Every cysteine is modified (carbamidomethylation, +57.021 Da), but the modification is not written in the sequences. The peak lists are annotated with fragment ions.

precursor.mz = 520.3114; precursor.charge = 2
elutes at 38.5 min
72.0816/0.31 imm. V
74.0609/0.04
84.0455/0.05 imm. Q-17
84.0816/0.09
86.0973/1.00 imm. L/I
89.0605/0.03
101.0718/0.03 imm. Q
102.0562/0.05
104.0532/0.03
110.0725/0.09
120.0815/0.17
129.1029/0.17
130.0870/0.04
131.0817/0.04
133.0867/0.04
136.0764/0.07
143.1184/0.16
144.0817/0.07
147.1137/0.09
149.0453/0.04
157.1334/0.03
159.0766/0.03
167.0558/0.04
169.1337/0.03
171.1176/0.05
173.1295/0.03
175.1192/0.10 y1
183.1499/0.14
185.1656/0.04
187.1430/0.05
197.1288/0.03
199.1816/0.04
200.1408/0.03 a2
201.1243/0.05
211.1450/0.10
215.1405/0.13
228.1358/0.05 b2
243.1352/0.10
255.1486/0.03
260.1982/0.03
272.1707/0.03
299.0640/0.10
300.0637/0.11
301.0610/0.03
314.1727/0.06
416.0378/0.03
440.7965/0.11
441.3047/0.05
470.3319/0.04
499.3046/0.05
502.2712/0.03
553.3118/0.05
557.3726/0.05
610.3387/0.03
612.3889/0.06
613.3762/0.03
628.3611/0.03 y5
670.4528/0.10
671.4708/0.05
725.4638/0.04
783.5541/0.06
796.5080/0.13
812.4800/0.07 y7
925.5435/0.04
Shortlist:
- VQALGWPLR - 85%
Calculated mass: 1038.5974 Da; Mass error: +10.4 ppm; Intensity explained: 33%; Bond coverage: 3 of 8; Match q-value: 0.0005; Protein match: ADAMTS-like protein 5 (ADAMTSL5, Q6ZMM2); Organism: Homo sapiens; Neutral mass: 1038.608 Da; Stretches of unproven order: V1-Q2, A3-L4, G5-L8
Another precursor seems to contribute: IEALLNLPR, charge 2, m/z 519.82; its peaks: b2 243.1352, y2 272.1707, b3 314.1727, y6 725.4638, y7 796.5080, y8 925.5435

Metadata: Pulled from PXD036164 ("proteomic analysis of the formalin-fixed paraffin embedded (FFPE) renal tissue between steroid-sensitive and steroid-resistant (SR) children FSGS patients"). Organism: Homo sapiens. Sample details: material: kidney biopsy, formalin-fixed paraffin-embedded; clinical group: focal segmental glomerulosclerosis (children). The enzyme used for digestion was trypsin. Setup: Q Exactive HF, HCD.